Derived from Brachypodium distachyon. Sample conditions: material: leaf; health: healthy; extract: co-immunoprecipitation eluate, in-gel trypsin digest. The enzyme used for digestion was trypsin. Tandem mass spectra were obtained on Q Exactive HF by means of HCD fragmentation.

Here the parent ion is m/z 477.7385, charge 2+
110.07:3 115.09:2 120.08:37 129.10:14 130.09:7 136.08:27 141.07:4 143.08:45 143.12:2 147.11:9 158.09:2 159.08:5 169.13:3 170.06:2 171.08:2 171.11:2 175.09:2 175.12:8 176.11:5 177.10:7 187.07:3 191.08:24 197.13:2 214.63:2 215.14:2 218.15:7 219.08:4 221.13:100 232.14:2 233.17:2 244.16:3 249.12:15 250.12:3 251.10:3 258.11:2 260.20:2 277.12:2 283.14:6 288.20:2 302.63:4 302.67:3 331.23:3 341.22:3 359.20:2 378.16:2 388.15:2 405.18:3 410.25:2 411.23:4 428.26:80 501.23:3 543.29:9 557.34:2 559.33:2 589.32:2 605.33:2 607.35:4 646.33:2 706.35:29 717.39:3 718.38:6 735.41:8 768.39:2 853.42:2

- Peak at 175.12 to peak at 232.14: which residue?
  That is a gap of 57.02, so it matches glycine (G) (residue mass 57.02).

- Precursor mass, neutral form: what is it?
  M = (m/z − 1.00728) × 2 = 953.462 Da.

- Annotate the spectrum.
  y1 (175.12); y2 (232.14); y4 (428.26); y4++ (214.63); y5 (543.29); y6 (706.35); y7 (853.42); b2 (249.12); y1-NH3 (158.09); y4-H2O (410.25); y4-NH3 (411.23); a2 (221.13); PV-CO internal (169.13); PV internal (197.13); imm. F (120.08); imm. Y (136.08)

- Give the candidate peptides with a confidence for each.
  TFYDPVGR, confident, 99%

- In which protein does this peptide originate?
  fructan beta-(2,1)-fructosidase (LOC100845254, I1J037), residues 417 to 424.

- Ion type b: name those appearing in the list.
  b2.

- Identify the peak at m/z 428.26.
  Assignment for m/z 428.26: y4, i.e. the last 4 residues (PVGR), charge 1+.